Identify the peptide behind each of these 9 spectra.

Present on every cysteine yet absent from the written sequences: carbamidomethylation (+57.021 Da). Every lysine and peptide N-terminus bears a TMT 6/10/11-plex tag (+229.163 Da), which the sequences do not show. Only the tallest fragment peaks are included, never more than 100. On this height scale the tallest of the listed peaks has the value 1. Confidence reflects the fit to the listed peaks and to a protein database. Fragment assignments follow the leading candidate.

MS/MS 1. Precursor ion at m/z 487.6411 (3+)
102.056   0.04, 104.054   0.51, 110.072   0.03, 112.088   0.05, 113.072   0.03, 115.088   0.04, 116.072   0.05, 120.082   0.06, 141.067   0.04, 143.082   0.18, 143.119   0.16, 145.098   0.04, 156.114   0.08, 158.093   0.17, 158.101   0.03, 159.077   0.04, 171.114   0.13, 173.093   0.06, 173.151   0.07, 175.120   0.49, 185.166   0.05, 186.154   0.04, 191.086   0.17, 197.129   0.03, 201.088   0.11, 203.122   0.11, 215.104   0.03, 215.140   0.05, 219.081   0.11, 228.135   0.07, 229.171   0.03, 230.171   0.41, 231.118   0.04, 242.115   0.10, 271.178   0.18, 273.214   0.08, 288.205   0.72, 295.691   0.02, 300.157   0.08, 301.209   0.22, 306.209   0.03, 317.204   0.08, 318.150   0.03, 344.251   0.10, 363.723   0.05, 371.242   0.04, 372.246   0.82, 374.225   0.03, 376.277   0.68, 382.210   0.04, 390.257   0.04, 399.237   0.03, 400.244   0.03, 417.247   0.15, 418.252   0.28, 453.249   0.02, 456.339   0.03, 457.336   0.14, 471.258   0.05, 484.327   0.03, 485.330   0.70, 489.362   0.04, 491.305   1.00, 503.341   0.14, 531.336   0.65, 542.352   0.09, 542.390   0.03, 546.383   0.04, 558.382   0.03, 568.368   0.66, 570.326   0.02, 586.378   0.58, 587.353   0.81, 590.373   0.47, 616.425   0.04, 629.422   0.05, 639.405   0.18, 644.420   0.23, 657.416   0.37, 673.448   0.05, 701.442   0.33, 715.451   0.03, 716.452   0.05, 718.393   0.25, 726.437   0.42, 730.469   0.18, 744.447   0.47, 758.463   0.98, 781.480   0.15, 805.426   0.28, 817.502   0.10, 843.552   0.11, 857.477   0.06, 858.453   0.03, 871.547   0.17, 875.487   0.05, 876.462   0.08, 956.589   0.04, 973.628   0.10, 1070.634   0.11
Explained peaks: 376.277: y1 | 491.305: y2 | 590.373: y3 | 295.691: y3^2 | 817.502: y6 | 317.204: b1 | 418.252: b2 | 531.336: b3 | 644.420: b4 | 701.442: b5 | 758.463: b6 | 871.547: b7 | 400.244: b2-H2O | 390.257: a2 | 503.341: a3 | 616.425: a4 | 673.448: a5 | 730.469: a6 | 843.552: a7 | 228.135: int IGG | 230.171: intact tag
Interpretation: STLIGGLVDK
Posterior probability: 0.99
Could also be: none in contention
Explained intensity: 34%
Protein's organism: Cupriavidus necator
Order not fixed by the main ion series: none

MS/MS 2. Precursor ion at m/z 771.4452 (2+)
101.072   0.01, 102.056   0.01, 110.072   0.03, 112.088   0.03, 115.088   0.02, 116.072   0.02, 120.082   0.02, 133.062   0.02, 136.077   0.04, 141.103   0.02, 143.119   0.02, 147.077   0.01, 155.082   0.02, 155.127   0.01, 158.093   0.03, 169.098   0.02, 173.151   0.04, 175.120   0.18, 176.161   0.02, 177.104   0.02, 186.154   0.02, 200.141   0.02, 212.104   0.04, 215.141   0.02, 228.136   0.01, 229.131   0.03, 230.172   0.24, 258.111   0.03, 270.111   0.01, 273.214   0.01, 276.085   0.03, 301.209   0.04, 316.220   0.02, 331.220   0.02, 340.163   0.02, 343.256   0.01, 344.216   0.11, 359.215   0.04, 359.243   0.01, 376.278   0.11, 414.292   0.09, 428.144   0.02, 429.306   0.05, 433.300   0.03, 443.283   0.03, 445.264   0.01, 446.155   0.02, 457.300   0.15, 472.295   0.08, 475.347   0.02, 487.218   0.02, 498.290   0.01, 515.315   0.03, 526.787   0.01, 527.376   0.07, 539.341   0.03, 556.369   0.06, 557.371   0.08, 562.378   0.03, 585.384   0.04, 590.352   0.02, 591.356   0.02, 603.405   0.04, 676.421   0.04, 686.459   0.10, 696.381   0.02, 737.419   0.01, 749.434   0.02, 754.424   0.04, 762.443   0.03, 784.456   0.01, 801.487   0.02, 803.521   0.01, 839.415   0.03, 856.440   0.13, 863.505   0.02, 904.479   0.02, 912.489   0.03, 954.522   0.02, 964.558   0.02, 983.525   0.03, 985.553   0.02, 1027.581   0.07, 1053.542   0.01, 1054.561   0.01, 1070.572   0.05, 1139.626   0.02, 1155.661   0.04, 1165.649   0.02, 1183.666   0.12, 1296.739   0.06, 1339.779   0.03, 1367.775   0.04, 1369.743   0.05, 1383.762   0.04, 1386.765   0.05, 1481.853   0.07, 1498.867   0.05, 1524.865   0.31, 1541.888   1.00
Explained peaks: 175.120: y1 | 359.243: y3 | 686.459: y6 | 801.487: y7 | 1027.581: y9 | 359.215: b1 | 515.315: b2 | 856.440: b5 | 1070.572: b7 | 1183.666: b8 | 1296.739: b9 | 1367.775: b10 | 158.093: y1-NH3 | 229.131: y2-NH3 | 784.456: y7-NH3 | 498.290: b2-NH3 | 839.415: b5-NH3 | 1053.542: b7-NH3 | 526.787: b7-H2O^2 | 1165.649: b8-H2O | 331.220: a1 | 1155.661: a8 | 1339.779: a10 | 762.443: precursor-H2O^2 | 1541.888: precursor | 102.056: immonium E | 112.088: immonium R-NH3 | 230.172: intact tag
Interpretation: ERPEDITLLAR
Posterior probability: 0.99
Could also be: none in contention
Explained intensity: 48%
Protein's organism: Cupriavidus necator
Order not fixed by the main ion series: P3-E4, I6-T7

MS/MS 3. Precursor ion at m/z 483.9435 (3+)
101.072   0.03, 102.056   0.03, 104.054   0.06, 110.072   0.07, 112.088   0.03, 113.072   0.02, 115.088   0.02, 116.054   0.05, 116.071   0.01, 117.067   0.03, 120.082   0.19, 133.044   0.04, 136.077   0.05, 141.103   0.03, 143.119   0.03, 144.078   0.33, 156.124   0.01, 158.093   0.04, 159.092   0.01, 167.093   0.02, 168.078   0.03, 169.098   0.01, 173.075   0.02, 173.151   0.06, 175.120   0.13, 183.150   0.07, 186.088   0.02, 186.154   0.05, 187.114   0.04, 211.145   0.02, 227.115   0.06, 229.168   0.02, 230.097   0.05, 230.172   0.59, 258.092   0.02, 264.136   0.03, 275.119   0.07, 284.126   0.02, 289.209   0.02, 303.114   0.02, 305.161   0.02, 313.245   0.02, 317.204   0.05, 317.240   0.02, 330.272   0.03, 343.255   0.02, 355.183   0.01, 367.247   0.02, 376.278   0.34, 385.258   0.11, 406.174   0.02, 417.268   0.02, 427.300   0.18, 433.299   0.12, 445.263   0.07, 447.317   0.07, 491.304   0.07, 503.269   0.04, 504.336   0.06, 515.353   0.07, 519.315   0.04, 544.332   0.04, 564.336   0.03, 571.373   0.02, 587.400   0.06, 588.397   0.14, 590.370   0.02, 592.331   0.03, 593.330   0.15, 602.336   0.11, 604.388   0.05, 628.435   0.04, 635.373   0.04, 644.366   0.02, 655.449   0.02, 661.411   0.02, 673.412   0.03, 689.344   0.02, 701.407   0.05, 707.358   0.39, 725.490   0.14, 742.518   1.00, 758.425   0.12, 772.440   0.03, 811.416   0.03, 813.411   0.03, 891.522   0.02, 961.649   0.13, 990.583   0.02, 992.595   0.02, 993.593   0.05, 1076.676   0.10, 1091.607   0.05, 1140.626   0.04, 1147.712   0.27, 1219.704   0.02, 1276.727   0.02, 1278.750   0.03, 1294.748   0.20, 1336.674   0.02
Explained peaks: 376.278: y1 | 433.299: y2 | 593.330: y3 | 343.255: b1 | 602.336: b4 | 701.407: b5 | 758.425: b6 | 673.412: a5 | 133.044: immonium C(cam) | 230.172: intact tag
Interpretation: LDSGVGVCGK
Posterior probability: 0.90
Could also be: none in contention
Explained intensity: 21%
Protein's organism: Cupriavidus necator
Order not fixed by the main ion series: D2-G4

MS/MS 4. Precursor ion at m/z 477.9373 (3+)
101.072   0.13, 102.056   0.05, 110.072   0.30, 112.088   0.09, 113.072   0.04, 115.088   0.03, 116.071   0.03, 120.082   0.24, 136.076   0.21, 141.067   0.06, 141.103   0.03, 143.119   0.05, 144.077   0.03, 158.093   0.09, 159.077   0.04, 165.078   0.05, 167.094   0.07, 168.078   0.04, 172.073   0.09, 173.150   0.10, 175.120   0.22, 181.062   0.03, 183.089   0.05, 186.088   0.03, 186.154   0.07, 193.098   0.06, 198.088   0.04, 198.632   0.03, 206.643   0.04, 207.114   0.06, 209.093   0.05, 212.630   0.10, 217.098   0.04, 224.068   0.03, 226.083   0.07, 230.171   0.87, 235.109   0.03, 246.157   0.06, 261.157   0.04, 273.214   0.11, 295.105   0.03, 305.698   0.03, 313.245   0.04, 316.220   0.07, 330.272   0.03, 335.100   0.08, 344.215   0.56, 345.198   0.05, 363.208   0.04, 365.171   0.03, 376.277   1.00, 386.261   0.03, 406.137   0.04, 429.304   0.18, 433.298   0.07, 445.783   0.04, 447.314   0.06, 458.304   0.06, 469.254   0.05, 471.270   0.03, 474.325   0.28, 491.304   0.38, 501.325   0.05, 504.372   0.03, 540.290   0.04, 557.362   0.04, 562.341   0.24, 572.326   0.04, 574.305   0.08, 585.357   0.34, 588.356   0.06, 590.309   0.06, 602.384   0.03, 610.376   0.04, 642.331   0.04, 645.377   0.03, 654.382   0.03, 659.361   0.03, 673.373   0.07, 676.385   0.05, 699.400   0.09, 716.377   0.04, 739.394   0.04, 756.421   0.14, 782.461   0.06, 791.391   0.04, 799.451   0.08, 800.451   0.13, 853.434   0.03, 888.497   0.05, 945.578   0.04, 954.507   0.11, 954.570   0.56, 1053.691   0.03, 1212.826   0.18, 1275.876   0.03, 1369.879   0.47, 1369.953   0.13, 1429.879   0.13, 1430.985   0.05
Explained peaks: 376.277: y1 | 491.304: y2 | 246.157: y2^2 | 562.341: y3 | 676.385: y4 | 344.215: b1 | 585.357: b3 | 699.400: b4 | 756.421: b5 | 659.361: y4-NH3 | 716.377: y5-NH3 | 739.394: b5-NH3 | 853.434: b6-NH3 | 316.220: a1 | 429.304: a2 | 557.362: a3 | 101.072: immonium Q | 230.171: intact tag
Interpretation: NLQNGNADK
Posterior probability: 0.99
Could also be: none in contention
Explained intensity: 40%
Order not fixed by the main ion series: L2-Q3

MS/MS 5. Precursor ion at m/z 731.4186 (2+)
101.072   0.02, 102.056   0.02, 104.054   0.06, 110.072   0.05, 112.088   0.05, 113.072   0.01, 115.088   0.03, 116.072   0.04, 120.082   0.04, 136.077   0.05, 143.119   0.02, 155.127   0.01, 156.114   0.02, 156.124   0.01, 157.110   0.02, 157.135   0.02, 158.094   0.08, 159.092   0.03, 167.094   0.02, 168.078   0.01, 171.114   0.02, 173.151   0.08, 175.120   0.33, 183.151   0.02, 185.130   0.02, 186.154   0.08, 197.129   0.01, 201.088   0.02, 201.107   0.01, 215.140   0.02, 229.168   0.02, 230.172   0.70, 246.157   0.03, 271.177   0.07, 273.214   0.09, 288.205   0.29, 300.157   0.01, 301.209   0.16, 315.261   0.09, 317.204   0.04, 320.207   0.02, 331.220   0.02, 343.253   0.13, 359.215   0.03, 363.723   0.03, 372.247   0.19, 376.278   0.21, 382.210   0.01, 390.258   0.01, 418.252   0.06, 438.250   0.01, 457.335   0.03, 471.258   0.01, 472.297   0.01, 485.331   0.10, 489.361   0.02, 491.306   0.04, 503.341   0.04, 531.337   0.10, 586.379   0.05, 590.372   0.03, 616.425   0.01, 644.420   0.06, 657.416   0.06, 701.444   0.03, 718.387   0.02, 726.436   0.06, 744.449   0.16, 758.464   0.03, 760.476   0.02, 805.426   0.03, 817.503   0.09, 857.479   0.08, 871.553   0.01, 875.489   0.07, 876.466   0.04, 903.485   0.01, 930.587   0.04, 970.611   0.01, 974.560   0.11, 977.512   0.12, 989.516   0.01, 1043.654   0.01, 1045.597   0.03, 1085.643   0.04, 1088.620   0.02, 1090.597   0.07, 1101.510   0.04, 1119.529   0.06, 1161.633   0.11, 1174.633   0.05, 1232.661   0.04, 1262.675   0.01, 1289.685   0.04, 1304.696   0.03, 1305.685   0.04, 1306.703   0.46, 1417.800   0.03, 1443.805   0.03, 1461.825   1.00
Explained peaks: 175.120: y1 | 288.205: y2 | 805.426: y7 | 876.466: y8 | 977.512: y9 | 1090.597: y10 | 1161.633: y11 | 301.209: b1 | 372.247: b2 | 485.331: b3 | 586.379: b4 | 657.416: b5 | 744.449: b6 | 875.489: b7 | 974.560: b8 | 1045.597: b9 | 1174.633: b10 | 157.110: y1-H2O | 158.094: y1-NH3 | 271.177: y2-NH3 | 471.258: y4-NH3 | 726.436: b6-H2O | 857.479: b7-H2O | 273.214: a1 | 457.335: a3 | 300.157: int VAE | 102.056: immonium E | 104.054: immonium M | 112.088: immonium R-NH3 | 230.172: intact tag
Interpretation: AAITASMVAELR
Posterior probability: 0.99
Could also be: none in contention
Explained intensity: 46%
Protein's organism: Cupriavidus necator
Order not fixed by the main ion series: none

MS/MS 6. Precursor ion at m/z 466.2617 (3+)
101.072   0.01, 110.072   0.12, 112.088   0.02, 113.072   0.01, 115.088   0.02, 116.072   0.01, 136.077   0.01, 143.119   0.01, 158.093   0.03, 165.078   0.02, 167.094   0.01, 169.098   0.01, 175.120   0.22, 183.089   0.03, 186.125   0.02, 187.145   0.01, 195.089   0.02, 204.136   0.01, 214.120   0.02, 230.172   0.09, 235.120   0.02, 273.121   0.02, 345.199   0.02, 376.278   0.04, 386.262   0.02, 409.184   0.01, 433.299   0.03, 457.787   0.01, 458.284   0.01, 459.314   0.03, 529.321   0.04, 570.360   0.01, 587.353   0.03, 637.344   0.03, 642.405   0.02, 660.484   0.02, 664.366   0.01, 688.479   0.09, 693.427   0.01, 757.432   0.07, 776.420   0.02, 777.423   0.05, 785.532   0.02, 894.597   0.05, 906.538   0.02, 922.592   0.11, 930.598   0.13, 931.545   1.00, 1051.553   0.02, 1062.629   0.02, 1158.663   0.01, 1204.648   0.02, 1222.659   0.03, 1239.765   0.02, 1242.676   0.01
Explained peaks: 175.120: y1 | 637.344: y5 | 906.538: y7 | 1222.659: b8 | 158.093: y1-NH3 | 273.121: y2-NH3 | 776.420: y6-NH3 | 1158.663: b8-CH4SO | 1204.648: b8-H2O | 110.072: immonium H | 112.088: immonium R-NH3 | 230.172: intact tag
Interpretation: M[+15.9949]NLRPLHDR
Posterior probability: 0.85
Could also be: something unlisted, 0.15
Explained intensity: 23%
Protein's organism: Cupriavidus necator
Order not fixed by the main ion series: M1-N2, L3-R4, P5-D8

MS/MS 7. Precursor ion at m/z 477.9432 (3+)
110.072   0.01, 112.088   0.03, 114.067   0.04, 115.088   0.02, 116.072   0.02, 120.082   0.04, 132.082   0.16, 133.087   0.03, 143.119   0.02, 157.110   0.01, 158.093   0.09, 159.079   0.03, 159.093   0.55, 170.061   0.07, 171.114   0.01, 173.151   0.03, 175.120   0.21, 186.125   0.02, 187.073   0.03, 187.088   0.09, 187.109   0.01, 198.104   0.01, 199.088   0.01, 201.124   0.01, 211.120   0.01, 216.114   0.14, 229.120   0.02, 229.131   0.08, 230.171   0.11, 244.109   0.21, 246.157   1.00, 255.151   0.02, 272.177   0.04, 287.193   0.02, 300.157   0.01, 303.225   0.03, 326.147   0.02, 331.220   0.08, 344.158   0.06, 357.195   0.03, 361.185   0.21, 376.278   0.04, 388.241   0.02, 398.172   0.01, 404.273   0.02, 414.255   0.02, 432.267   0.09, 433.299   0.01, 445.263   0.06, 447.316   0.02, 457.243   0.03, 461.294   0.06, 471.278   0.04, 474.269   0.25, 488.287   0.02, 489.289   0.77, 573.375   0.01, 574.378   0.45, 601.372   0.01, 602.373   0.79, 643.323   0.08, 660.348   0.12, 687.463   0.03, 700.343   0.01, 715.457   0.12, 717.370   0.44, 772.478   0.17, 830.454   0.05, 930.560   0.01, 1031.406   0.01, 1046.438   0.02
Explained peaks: 175.120: y1 | 246.157: y2 | 361.185: y3 | 474.269: y4 | 660.348: y5 | 717.370: y6 | 830.454: y7 | 331.220: b1 | 432.267: b2 | 489.289: b3 | 602.373: b4 | 715.457: b5 | 772.478: b6 | 157.110: y1-H2O | 158.093: y1-NH3 | 229.131: y2-NH3 | 344.158: y3-NH3 | 457.243: y4-NH3 | 643.323: y5-NH3 | 700.343: y6-NH3 | 414.255: b2-H2O | 471.278: b3-H2O | 303.225: a1 | 404.273: a2 | 461.294: a3 | 574.378: a4 | 687.463: a5 | 143.119: int GL-CO | 159.079: int TG | 171.114: int GL | 187.073: int DA | 201.124: int ID-CO | 216.114: int GW-CO | 229.120: int ID | 244.109: int GW | 300.157: int IDA | 357.195: int LGW | 112.088: immonium R-NH3 | 159.093: immonium W | 230.171: intact tag
Interpretation: TTGLLGWIDAR
Posterior probability: 0.99
Could also be: none in contention
Explained intensity: 87%
Protein's organism: Cupriavidus necator
Order not fixed by the main ion series: none

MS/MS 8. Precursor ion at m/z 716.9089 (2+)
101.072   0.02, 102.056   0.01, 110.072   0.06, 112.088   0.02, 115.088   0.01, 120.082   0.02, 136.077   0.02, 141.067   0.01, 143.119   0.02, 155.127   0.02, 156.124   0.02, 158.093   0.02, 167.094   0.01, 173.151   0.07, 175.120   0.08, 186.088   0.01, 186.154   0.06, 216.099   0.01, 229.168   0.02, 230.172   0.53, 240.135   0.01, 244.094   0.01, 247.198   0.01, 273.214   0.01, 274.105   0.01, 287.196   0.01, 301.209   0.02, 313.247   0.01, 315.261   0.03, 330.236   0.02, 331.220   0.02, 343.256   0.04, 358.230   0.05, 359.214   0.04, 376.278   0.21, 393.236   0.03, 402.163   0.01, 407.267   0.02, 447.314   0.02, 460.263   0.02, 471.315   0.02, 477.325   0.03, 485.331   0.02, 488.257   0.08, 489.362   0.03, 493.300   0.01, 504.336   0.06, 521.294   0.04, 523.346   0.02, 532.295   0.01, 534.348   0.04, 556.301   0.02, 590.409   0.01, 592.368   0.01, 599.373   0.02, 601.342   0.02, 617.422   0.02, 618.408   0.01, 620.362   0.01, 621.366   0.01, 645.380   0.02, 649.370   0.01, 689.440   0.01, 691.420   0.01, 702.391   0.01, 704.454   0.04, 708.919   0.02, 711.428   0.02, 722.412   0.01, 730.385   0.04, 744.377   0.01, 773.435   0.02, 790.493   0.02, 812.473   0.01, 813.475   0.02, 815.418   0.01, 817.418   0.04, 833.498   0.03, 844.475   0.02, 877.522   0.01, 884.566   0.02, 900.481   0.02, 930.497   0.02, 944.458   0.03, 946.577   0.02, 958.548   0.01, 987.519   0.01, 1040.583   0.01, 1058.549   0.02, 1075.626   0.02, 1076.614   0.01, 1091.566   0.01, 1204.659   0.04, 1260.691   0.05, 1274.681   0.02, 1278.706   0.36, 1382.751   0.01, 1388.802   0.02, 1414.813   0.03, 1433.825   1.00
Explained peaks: 376.278: y1 | 489.362: y2 | 618.408: y3 | 689.440: y4 | 790.493: y5 | 877.522: y6 | 1040.583: y7 | 393.236: b1 | 556.301: b2 | 744.377: b4 | 815.418: b5 | 944.458: b6 | 102.056: immonium E | 136.077: immonium Y | 230.172: intact tag
Interpretation: YYSTAELK
Posterior probability: 0.90
Could also be: none in contention
Explained intensity: 23%
Protein's organism: Cupriavidus necator
Order not fixed by the main ion series: none

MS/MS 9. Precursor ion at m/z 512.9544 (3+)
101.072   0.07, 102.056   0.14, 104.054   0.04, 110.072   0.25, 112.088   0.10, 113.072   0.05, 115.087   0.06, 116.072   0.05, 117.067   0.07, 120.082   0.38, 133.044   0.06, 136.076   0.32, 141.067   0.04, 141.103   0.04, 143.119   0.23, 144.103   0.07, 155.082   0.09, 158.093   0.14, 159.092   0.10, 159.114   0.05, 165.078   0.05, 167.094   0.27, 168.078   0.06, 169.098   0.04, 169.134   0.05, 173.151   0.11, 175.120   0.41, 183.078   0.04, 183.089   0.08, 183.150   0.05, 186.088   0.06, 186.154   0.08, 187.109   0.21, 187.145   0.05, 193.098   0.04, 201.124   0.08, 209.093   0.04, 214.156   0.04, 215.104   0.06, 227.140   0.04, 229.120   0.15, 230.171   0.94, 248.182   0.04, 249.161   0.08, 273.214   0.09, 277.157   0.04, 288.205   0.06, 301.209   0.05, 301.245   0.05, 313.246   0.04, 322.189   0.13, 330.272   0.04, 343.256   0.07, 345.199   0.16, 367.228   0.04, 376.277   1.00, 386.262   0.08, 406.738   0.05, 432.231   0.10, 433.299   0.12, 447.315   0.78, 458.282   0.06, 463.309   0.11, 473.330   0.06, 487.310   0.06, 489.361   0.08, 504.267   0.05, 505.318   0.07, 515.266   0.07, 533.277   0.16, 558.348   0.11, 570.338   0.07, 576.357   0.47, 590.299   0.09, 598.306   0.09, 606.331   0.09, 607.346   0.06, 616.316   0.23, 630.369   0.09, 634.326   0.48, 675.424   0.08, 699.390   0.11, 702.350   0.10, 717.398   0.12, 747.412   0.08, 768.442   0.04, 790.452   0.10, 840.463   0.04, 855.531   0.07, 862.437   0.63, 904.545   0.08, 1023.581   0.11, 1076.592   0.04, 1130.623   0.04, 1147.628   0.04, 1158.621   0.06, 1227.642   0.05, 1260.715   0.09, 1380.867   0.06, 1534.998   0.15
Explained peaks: 376.277: y1 | 447.315: y2 | 576.357: y3 | 675.424: y4 | 790.452: y5 | 345.199: b1 | 432.231: b2 | 533.277: b3 | 634.326: b4 | 747.412: b5 | 862.437: b6 | 558.348: y3-H2O | 515.266: b3-H2O | 616.316: b4-H2O | 606.331: a4 | 102.056: immonium E | 230.171: intact tag
Interpretation: DSTTIDVEAK
Posterior probability: 0.99
Could also be: none in contention
Explained intensity: 44%
Protein's organism: Cupriavidus necator
Order not fixed by the main ion series: none

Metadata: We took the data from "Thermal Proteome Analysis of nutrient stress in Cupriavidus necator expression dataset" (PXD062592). The material is from Cupriavidus necator H16. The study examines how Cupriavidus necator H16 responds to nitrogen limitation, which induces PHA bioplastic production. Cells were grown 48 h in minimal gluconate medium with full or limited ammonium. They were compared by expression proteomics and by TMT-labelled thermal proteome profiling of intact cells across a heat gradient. Proteins were subjected to digestion with trypsin. The data come from Q Exactive. Fragments with a clear isotope pattern were recalculated as singly charged ions.